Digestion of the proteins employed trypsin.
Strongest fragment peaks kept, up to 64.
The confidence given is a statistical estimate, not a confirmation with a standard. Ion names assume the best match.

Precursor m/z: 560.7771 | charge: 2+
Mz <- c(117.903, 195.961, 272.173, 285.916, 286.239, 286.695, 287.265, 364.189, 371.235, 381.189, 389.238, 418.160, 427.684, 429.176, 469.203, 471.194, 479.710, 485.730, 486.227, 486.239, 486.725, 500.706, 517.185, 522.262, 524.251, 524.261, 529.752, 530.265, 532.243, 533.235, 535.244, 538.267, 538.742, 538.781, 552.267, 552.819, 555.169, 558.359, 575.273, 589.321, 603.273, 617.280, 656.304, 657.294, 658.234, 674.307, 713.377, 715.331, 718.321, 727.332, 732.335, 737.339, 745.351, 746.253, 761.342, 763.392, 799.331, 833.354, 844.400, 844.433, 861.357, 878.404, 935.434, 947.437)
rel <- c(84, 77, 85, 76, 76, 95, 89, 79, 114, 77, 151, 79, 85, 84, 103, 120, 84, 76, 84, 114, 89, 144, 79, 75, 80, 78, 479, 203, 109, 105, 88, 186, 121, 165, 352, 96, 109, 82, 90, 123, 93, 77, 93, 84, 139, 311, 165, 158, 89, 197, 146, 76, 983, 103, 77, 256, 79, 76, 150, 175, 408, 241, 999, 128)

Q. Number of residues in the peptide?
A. 10 residues long.

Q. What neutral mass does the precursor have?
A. The m/z less the proton mass (1.00728), all multiplied by 2, is 1119.540 Da.

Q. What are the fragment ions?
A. {"389.238": "y3 +ELK", "589.321": "y5 +AE", "763.392": "y7 +SS", "878.404": "y8 +D", "935.434": "y9 +G", "532.243": "b5", "603.273": "b6 +A", "861.357": "b8 +EE", "371.235": "y3-18", "552.267": "prec-17^2"}

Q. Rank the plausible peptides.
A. [+57.0215]-KGDSSAEELK - good, 85%

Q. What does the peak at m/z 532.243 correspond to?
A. You are looking at b5 at m/z 532.243, which corresponds to the first 5 residues (KGDSS), charge 1+.

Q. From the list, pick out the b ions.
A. b5, b6 and b8.